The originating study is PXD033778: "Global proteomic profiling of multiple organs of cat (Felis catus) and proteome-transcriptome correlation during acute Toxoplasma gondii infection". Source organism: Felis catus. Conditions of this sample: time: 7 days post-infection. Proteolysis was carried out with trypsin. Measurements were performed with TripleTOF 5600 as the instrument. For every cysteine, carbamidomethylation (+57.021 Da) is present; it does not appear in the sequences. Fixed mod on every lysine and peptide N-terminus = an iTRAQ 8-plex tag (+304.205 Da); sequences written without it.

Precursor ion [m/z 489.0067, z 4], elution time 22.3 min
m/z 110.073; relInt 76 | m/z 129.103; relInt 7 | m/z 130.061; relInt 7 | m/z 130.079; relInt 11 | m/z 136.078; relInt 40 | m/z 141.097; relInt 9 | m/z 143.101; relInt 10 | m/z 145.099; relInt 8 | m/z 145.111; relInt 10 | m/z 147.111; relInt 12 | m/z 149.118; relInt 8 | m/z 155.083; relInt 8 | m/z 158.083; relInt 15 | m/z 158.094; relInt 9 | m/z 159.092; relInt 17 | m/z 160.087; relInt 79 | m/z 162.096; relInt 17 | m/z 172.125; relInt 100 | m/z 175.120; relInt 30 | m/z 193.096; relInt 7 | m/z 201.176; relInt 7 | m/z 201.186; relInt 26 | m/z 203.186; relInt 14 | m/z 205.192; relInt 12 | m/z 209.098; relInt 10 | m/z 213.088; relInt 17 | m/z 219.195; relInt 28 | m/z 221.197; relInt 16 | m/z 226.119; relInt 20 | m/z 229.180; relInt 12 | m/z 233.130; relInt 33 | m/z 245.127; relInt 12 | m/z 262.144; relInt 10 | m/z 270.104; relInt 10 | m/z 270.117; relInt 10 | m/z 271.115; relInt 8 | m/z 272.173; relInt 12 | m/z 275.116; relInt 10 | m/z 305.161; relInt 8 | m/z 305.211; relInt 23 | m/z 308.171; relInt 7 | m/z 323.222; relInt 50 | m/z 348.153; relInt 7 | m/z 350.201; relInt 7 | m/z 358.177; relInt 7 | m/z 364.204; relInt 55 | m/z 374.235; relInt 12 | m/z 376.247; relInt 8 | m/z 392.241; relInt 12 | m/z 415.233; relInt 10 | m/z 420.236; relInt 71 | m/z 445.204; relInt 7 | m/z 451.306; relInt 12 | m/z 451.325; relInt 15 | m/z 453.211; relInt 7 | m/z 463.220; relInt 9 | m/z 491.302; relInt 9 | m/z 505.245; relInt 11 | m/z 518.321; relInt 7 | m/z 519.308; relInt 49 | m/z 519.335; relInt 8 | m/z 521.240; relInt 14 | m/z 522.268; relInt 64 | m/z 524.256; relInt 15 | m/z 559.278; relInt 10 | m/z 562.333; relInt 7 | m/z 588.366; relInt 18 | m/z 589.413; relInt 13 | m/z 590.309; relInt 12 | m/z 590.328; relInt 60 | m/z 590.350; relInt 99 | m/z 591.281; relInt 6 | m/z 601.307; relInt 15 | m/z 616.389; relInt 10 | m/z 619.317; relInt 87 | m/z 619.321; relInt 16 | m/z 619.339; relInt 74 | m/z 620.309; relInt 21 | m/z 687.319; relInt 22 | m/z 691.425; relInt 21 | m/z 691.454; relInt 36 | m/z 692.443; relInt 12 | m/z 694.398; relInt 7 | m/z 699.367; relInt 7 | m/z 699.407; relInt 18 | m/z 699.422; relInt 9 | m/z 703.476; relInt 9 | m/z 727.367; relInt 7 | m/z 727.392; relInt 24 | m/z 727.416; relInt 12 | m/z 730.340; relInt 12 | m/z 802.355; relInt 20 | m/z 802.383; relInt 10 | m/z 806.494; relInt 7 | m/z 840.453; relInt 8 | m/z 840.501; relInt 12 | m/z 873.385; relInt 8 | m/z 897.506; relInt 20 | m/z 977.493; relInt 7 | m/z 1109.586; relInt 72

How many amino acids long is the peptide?
It has 15 residues.

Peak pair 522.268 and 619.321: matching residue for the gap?
With a residue mass of 97.053, proline (P) matches the gap of 97.053.

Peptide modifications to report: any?
Modifications to report: none.

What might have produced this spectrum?
DVAHLGPDPQPPYSR - 99%

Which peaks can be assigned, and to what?
y1 175.120
y4 522.268
y5 619.321
b1 420.236
b2 519.308
b3 590.350
b4 727.416
b4++ 364.204
b5 840.501
b6 897.506
b8 1109.586
y1-NH3 158.094
y2-NH3 245.127
y4-NH3 505.245
y5-H2O 601.307
y6-NH3 730.340
a1 392.241
a4 699.407
VAH internal 308.171
PPY internal 358.177
H immonium 110.073
Y immonium 136.078
intact tag 305.211

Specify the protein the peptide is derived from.
Dihydropyrimidinase-related protein 2 (DPYSL2, A0ABI7XY36), residues 70 to 84.